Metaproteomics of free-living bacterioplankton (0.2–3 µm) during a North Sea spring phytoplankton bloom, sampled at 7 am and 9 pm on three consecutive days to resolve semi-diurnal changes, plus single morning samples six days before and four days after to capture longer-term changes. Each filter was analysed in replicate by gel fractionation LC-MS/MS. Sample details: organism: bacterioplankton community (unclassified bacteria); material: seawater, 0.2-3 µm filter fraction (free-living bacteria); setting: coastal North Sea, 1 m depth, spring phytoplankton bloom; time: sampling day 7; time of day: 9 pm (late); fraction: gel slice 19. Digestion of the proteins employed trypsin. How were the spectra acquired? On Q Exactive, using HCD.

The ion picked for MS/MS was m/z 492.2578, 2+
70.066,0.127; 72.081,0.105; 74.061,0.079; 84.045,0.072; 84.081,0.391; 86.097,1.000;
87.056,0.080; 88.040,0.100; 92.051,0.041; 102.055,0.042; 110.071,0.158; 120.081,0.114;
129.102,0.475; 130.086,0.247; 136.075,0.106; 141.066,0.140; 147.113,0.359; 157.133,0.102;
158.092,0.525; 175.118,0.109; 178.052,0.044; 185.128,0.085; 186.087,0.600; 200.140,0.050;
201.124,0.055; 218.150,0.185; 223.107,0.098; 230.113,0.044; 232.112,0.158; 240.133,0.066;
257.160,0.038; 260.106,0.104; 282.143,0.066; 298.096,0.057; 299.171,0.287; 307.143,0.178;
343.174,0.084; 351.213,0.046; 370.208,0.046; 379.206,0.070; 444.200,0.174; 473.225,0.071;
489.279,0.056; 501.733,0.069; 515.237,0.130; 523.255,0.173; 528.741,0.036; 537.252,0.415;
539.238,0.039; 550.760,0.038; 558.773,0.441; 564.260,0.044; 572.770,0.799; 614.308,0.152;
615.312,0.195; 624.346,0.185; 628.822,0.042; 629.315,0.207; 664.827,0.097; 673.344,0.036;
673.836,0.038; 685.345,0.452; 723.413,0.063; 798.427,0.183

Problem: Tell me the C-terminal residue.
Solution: That is lysine (K).

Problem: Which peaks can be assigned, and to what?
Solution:
147.113 y1
307.143 y2
444.200 y3
515.237 y4
614.308 y5
685.345 y6
343.174 y6(2+)
798.427 y7
186.087 b2
299.171 b3
370.208 b4
129.102 y1-H2O
130.086 y1-NH3
282.143 b3-NH3
87.056 a1
158.092 a2
157.133 AI-CO internal
185.128 AI internal
298.096 HC(+57.02) internal
379.206 AVAH internal
72.081 imm V
84.081 imm K-NH3
86.097 imm L/I
110.071 imm H

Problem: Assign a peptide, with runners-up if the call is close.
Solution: {"NAIAVAHC(+57.02)K": 0.99}

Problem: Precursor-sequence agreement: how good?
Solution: Calculation gives m/z 492.2582, hence an error of -0.8 ppm.

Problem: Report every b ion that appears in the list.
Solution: b2, b3 and b4.

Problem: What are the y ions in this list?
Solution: y1, y2, y3, y4, y5, y6 and y7.